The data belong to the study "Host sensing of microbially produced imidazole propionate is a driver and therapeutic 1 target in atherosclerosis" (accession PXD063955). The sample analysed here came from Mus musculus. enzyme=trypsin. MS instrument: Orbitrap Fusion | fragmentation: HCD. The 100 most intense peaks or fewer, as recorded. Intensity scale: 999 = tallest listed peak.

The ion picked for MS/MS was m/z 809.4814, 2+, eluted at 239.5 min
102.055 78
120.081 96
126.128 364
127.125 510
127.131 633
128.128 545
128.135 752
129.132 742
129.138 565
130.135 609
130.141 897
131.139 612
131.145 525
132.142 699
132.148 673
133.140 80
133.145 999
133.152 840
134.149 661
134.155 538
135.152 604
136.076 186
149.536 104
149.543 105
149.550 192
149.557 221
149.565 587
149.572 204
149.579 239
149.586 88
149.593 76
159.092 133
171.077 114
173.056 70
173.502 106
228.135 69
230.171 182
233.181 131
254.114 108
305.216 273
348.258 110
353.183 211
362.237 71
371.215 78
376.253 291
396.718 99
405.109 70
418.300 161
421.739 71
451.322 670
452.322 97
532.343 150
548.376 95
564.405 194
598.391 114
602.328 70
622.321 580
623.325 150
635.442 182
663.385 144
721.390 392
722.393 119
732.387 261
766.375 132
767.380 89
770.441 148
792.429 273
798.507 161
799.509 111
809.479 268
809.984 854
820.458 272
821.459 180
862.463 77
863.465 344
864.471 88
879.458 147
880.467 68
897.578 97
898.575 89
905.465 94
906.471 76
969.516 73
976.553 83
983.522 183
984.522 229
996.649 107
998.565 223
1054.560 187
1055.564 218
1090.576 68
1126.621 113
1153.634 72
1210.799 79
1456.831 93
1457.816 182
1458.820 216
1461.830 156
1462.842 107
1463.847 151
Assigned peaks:
mz,ion
451.322,y1 +K[TMTpro]
564.405,y2 +L
635.442,y3 +A
798.507,y4 +Y
897.578,y5 +V
996.649,y6 +V
376.253,b1 +[TMTpro]-A
622.321,b3 +MD
721.390,b4 +V
820.458,b5 +V
983.522,b6 +Y
1054.560,b7 +A
348.258,a1
809.479,precursor^2
136.076,immonium Y
305.216,tag ion
126.128,tag reporter
127.125,tag reporter
127.131,tag reporter
128.128,tag reporter
128.135,tag reporter
129.132,tag reporter
129.138,tag reporter
130.135,tag reporter
130.141,tag reporter
131.139,tag reporter
131.145,tag reporter
132.142,tag reporter
132.148,tag reporter
133.140,tag reporter
133.145,tag reporter
133.152,tag reporter
134.149,tag reporter
134.155,tag reporter
135.152,tag reporter
452.322,y1 M+1
623.325,b3 M+1
722.393,b4 M+1
799.509,y4 M+1
821.459,b5 M+1
898.575,y5 M+1
1055.564,b7 M+1
Matches: {"[TMTpro]-AMDVVYALK[TMTpro]": "99%"}
PTMs: a TMTpro tag on the N-terminus and a TMTpro tag on K9
Elemental formula: C62[13C]14H126N12[15N]4O19S
Error: +1.6 ppm
Bonds covered: 7 of 8
Cleavage: one end was not made by the enzyme